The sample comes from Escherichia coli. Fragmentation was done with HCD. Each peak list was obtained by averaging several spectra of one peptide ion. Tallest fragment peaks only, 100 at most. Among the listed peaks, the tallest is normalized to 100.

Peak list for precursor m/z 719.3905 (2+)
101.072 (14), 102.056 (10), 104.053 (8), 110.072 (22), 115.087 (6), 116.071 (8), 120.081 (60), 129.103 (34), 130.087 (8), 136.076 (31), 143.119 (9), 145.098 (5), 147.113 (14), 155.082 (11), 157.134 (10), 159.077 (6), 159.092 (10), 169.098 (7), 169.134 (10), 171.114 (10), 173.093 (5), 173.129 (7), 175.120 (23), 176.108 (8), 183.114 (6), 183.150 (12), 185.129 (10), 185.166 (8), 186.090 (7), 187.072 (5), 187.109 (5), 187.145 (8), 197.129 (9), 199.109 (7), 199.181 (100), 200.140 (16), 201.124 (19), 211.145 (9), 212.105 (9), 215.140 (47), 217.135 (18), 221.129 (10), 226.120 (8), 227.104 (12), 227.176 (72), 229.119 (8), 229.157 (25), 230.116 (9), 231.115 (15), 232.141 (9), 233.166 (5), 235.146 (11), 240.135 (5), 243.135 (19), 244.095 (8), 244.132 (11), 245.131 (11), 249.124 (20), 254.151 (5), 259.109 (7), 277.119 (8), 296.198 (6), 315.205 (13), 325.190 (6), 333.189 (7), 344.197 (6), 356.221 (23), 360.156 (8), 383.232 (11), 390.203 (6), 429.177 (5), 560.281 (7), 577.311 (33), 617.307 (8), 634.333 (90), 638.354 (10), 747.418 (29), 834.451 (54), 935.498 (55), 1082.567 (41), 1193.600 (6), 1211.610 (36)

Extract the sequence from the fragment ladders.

Taking the precursor at m/z 719.3905 with its charge of 2+, we get a neutral mass of 1436.766 Da.

From a start of water plus a proton (19.018), the y ions read from the C-terminal end:
y1 175.120: +156.102 = R
y2 232.141: +57.021 = G
y3 333.189: +101.048 = T
y5 577.311: +244.122 = perhaps F + P, or L/I + M (order unknown)
y6 634.333: +57.022 = G
y7 747.418: +113.085 = L/I
y8 834.451: +87.033 = S
y9 935.498: +101.047 = T
y10 1082.567: +147.069 = F
y11 1211.610: +129.043 = E
Spacing between the final y ion and MH+: 226.16 = a mass that would fit L/I + L/I

b ladder from the N-terminus, baseline proton = 1.007:
b2 227.176: +226.169 = a mass that would fit L/I + L/I
b3 356.221: +129.045 = E

So far the sequence reads [226.169 Da]EFTSLG[244.122 Da]TGR, with masses in place of the unread parts. Any L could be I.

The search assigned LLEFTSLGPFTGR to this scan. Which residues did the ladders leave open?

- LL: calculated 226.168, observed 226.169
- PF: calculated 244.121, observed 244.122
Calculated mass 1436.766 Da; observed 1436.766 Da.

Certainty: 0.99
Matched peaks:
a2 199.181
y6 634.333
b2 227.176
Imm-F 120.081
y9 935.498
y8 834.451
int. LE-28 215.140
y10 1082.567
y11 1211.610
y5 577.311
y7 747.418
b3 356.221
y1 175.120
int. FT 249.124
int. LE 243.135
int. SL 201.124
int. PF-28 217.135
int. FT-18 231.115
int. PF 245.131
int. GP 155.082
Imm-E 102.056
int. LG 171.114
int. FT-28 221.129
int. LG-28 143.119
y2 232.141
y6-17 617.307
int. EF 277.119
y3 333.189
int. EF-18 259.109
int. SL-28 173.129
y5-17 560.281
y11-18 1193.600
int. TG 159.077
int. LEF 390.203
int. SL-18 183.114